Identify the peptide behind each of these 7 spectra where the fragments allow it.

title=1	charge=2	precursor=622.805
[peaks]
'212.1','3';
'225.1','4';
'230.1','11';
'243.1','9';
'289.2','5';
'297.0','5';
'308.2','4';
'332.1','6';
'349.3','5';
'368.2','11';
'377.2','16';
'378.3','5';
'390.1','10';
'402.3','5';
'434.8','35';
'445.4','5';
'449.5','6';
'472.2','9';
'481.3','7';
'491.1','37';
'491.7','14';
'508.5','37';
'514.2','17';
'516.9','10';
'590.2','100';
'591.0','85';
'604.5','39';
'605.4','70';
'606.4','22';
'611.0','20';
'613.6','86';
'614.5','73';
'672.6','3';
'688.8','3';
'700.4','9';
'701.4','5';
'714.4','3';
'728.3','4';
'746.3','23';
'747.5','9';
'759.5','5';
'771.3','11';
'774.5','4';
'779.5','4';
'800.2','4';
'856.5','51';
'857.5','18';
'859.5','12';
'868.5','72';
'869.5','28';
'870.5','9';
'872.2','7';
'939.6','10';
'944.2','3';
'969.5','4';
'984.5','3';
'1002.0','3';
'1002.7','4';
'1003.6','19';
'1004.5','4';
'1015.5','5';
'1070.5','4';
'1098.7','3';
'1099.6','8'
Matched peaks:
  514.2 y4
  700.4 y6
  771.3 y7
  868.5 y8
  1015.5 y9
  508.5 y9 2+
  230.1 b2
  969.5 b9
  1070.5 b10
  212.1 b2-H2O
  714.4 b7-NH3
  349.3 a3
  377.2 b3 or y3
  434.8 y8 2+ or b8 2+
  613.6 p-H2O 2+
  701.4 y6 iso1
  869.5 y8 iso1
Shortlist:
* NN[Deamidated]FPASVHTTR (prob. 75%)
* N[Deamidated]NFPASVHTTR (prob. 20%)
These differ only in where the modification sits.

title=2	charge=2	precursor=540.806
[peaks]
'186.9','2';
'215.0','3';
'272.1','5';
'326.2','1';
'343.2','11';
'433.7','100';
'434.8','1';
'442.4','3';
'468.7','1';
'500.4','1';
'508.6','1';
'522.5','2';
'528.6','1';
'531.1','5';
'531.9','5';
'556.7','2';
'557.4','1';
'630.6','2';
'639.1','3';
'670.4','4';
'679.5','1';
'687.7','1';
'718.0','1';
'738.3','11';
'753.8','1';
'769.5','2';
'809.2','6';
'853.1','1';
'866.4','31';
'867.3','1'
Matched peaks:
  272.1 y2
  343.2 y3
  442.4 y4
  670.4 y6
  866.4 y8
  433.7 y8 2+
  215.0 b2
  639.1 b6
  738.3 b7
  809.2 b8
  186.9 a2
  531.9 p-H2O 2+
  867.3 y8 iso1
Shortlist:
* AE[Methyl]PVEVVAPR (prob. 90%)

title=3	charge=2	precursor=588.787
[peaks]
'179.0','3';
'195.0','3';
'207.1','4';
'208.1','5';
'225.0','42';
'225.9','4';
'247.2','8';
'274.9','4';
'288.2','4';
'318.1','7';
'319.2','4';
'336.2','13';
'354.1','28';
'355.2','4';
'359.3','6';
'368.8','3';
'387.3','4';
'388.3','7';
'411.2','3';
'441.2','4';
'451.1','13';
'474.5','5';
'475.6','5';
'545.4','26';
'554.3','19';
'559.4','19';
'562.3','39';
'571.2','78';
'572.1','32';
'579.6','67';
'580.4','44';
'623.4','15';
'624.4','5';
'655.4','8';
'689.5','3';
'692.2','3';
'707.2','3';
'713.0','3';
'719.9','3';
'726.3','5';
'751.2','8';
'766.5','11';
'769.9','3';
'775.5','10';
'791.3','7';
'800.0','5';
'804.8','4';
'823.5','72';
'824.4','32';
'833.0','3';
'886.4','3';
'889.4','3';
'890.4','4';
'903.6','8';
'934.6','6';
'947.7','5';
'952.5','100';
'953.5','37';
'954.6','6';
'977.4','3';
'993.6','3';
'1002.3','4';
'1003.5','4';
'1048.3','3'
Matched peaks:
  288.2 y2
  451.1 y3
  623.4 y5
  766.5 y6
  823.5 y7
  952.5 y8
  545.4 y9 2+
  225.0 b2
  354.1 b3
  411.2 b4
  554.3 b5
  655.4 b6
  726.3 b7
  889.4 b8
  934.6 y8-H2O
  207.1 b2-H2O
  336.2 b3-H2O
  579.6 p-H2O 2+
  355.2 b3 iso1
  624.4 y5 iso1
  824.4 y7 iso1
  953.5 y8 iso1
Shortlist:
* SHEGE[Methyl]TAYIR (prob. 90%)

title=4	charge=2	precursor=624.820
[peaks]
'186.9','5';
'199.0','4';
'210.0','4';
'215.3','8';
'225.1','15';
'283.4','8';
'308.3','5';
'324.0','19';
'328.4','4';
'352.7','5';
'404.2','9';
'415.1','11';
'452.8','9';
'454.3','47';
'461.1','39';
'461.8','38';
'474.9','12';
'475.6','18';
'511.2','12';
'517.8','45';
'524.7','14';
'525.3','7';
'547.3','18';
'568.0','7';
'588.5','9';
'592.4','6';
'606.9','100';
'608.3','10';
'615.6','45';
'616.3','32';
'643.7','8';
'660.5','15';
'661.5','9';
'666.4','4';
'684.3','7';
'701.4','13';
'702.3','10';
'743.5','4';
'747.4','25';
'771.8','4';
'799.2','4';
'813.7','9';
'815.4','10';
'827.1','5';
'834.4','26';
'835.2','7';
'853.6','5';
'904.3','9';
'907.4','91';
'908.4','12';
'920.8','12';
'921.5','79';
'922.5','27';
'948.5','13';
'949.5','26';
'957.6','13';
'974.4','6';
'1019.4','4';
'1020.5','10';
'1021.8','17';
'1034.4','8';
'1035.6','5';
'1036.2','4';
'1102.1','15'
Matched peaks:
  404.2 y3
  547.3 y4
  660.5 y5
  747.4 y6
  834.4 y7
  921.5 y8
  461.1 y8 2+
  1034.4 y9
  517.8 y9 2+
  215.3 b2
  328.4 b3
  415.1 b4
  974.4 b9
  684.3 b7-H2O
  186.9 a2
  615.6 p-H2O 2+
  661.5 y5 iso1
  835.2 y7 iso1
  922.5 y8 iso1
  1035.6 y9 iso1
Shortlist:
* DVLSSSLE[Methyl]EQK (prob. 80%)
* DVLSSSLEE[Methyl]QK (prob. 10%)
These differ only in where the modification sits.

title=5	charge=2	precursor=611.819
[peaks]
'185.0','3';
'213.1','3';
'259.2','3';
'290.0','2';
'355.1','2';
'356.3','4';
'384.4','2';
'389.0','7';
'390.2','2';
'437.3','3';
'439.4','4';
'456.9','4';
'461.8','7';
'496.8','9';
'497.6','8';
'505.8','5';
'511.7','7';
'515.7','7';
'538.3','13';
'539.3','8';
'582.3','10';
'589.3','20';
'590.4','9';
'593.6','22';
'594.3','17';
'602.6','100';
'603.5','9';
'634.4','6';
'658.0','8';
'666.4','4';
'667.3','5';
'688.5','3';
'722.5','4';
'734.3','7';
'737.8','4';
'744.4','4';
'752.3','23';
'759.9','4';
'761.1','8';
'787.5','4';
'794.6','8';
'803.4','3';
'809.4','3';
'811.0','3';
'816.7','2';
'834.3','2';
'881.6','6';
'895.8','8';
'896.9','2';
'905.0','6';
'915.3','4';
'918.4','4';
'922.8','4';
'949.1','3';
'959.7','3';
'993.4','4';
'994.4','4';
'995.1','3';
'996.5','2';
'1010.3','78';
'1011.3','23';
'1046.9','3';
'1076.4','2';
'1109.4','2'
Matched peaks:
  389.0 y4
  589.3 y6
  752.3 y7
  1010.3 y9
  1109.4 y10
  213.1 b2
  634.4 b5
  834.3 b7
  1076.4 b10
  734.3 y7-H2O
  993.4 y9-NH3
  496.8 y9-H2O 2+
  185.0 a2
  602.6 p-H2O 2+
  390.2 y4 iso1
  590.4 y6 iso1
  1011.3 y9 iso1
Shortlist:
* LVDE[Methyl]YSLNAGK (prob. 70%)
* LVD[Methyl]EYSLNAGK (prob. 15%)
These differ only in where the modification sits.

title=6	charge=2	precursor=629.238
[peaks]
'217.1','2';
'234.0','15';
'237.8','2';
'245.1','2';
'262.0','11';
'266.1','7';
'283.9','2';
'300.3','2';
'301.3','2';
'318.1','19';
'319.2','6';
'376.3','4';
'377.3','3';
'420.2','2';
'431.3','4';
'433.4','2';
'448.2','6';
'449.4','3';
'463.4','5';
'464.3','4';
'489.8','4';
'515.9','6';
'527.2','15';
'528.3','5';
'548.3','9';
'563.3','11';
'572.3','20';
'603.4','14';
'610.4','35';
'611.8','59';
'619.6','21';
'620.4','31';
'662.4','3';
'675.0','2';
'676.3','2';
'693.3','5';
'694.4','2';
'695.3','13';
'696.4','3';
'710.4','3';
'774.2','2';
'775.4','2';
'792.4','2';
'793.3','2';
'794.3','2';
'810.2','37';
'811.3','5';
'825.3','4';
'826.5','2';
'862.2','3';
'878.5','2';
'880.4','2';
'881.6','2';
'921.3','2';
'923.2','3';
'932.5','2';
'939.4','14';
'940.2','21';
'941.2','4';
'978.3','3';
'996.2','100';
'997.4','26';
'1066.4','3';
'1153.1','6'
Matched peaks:
  318.1 y2
  433.4 y3
  548.3 y4
  695.3 y5
  810.2 y6
  939.4 y7
  996.2 y8
  572.3 y9 2+
  262.0 b2
  448.2 b4
  563.3 b5
  710.4 b6
  825.3 b7
  940.2 b8
  792.4 y6-H2O
  793.3 y6-NH3
  921.3 y7-H2O
  978.3 y8-H2O
  245.1 b2-NH3
  431.3 b4-NH3
  693.3 b6-NH3
  923.2 b8-NH3
  1066.4 b9-NH3
  234.0 a2
  420.2 a4
  620.4 p-H2O 2+
  694.4 b6-NH3 iso1
  696.4 y5 iso1
  811.3 y6 iso1
  941.2 b8 iso1
  997.4 y8 iso1
Shortlist:
* NFGEDM[Oxidation]DDE[Methyl]R (prob. 90%)

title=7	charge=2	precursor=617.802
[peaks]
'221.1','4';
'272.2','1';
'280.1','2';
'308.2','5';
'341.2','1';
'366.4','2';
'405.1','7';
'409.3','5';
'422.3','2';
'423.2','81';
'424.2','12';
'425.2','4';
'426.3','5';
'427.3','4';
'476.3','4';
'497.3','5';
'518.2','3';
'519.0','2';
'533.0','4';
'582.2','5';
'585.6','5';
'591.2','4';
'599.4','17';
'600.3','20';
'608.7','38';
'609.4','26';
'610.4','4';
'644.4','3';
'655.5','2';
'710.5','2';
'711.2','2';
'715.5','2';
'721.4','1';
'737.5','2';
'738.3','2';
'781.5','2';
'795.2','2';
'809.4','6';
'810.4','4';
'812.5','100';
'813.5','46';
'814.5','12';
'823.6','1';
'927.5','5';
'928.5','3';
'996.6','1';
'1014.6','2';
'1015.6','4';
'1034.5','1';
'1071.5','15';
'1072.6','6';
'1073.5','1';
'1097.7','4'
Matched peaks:
  272.2 y2
  426.3 y4
  497.3 y5
  644.4 y6
  715.5 y7
  812.5 y8
  927.5 y9
  1014.6 y10
  1071.5 y11
  221.1 b2
  308.2 b3
  423.2 b4
  591.2 b6
  738.3 b7
  809.4 b8
  409.3 y4-NH3
  405.1 b4-H2O
  280.1 a3
  608.7 p-H2O 2+
  424.2 b4 iso1
  810.4 b8 iso1
  813.5 y8 iso1
  928.5 y9 iso1
  1072.6 y11 iso1
Shortlist:
* [Delta:H(2)C(2)]-HGSDPAFAPGPR (prob. 85%)

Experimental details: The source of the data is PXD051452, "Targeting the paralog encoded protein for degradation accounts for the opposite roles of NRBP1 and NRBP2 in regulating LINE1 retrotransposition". The sample analysed here came from Homo sapiens. Digestion: trypsin. Fragment tolerance: 0.5 m/z.